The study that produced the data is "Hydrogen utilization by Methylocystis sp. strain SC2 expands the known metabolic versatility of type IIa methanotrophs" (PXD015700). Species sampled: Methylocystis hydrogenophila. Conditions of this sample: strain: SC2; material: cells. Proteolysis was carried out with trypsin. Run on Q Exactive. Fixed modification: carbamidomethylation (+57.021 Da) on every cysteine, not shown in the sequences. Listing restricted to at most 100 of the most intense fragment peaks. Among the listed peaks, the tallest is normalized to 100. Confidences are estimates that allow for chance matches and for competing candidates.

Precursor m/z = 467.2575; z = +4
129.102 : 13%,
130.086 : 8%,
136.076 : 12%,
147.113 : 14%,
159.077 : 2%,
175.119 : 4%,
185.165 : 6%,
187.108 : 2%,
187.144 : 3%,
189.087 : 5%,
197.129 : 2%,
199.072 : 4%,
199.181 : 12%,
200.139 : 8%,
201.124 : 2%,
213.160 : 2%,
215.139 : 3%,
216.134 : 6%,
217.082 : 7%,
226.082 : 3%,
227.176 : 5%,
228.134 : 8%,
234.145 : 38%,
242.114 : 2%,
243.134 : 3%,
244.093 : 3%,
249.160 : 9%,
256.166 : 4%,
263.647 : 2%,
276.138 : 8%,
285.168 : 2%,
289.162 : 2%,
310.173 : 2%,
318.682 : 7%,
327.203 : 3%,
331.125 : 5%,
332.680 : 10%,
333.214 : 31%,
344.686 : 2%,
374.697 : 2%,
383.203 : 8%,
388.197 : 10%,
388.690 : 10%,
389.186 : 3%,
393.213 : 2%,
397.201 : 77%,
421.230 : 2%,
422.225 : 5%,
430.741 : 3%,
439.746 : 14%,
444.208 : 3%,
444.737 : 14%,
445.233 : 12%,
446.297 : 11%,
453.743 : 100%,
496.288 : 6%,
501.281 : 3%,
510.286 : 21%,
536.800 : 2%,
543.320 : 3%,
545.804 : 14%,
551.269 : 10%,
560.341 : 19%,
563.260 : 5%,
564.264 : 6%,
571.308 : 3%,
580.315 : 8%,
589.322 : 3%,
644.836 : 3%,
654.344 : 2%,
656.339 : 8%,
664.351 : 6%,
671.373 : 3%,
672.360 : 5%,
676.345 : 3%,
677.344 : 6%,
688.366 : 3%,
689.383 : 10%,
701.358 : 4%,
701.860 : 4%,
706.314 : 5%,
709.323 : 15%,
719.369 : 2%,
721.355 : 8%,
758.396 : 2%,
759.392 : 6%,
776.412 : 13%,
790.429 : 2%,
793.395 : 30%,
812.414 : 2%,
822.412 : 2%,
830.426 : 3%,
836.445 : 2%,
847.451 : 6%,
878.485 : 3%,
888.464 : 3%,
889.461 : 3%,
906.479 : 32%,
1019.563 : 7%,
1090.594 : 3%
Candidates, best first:
  QRHEIELIASENIVSK	high
Modifications: none
Elemental formula: C80H136N24O27
Monoisotopic mass: 1865.0007 Da
Matched intensity: 80%
Stretches of unproven order: Q1-R2
Labelled peaks: y1-H2O 129.102, y1-NH3 130.086, y1 147.113, AS internal 159.077, IV-CO internal 185.165, VS internal 187.108, SE-CO internal 189.087, SE-H2O internal 199.072, LI-CO internal 199.181, NI-CO internal 200.139, IV internal 213.160, y4-NH3++ 215.139, y2-H2O 216.134, SE internal 217.082, EN-H2O internal 226.082, LI internal 227.176, NI internal 228.134, y2 234.145, EI internal 243.134, EN internal 244.093, b4++ 276.138, b2 285.168, NIV internal 327.203, SEN internal 331.125, b5++ 332.680, y3 333.214, b6-H2O++ 388.197, b6-NH3++ 388.690, b10+++ 393.213, b6++ 397.201, b3 422.225, SENI internal 444.208, b7-H2O++ 444.737, b7-NH3++ 445.233, y4 446.297, b7++ 453.743, b8-H2O++ 501.281, b8++ 510.286, b9-H2O++ 536.800, b9++ 545.804, b4 551.269, y5 560.341, b10-H2O++ 580.315, b10++ 589.322, b11-H2O++ 644.836, b5 664.351, y6-H2O 671.373, y6-NH3 672.360, y6 689.383, b12-H2O++ 701.860, y7-NH3 759.392, y7 776.412, b6 793.395, y8-NH3 830.426, y8 847.451, a7 878.485, b7-H2O 888.464, b7-NH3 889.461, b7 906.479, b8 1019.563, b9 1090.594